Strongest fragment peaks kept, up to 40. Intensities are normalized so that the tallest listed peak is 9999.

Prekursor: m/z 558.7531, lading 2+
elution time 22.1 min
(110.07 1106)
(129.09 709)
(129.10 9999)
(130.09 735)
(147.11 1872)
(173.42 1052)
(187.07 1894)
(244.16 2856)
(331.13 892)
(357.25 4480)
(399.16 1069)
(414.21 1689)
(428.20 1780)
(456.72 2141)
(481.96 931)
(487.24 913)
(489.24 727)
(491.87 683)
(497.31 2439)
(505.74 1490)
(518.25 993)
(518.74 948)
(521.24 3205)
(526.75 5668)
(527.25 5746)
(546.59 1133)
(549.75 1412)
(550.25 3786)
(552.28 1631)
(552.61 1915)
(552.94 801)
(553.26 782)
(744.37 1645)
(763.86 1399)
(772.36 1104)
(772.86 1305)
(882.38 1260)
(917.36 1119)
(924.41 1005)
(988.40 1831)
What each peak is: 399.16 -> y4, 917.36 -> y8, 988.40 -> y9, 428.20 -> b7^2+, 456.72 -> b8^2+, 521.24 -> b9^2+, 187.07 -> y2-H2O, 924.41 -> y9-CH4SO, 526.75 -> parent-CH4SO^2+, 549.75 -> parent-H2O^2+, 550.25 -> parent-NH3^2+, 110.07 -> imm. H, 527.25 -> parent-CH4SO^2+ 13C
Top hit: KAEIM[Oxidation]EHGEG
Match confidence: confident
Close rivals: none found
Formula: C45H73N13O18S
Calculated monoisotopic mass: 1115.4917 Da
Error: -0.1 ppm
Explained intensity: 41%
Cleavages seen: 6 of 9
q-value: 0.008
Species: Enterocloster citroniae
Measured neutral mass: 1115.492 Da
Order not fixed by the main ion series: E3-E6

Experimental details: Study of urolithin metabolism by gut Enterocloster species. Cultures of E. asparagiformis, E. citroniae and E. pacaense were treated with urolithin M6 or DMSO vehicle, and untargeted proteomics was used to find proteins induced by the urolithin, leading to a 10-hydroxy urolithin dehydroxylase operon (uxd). Recorded for this sample: material: cell lysate; treatment: vehicle (DMSO); time: 4 h. The proteins were cleaved with trypsin. Instrument used: Orbitrap Fusion.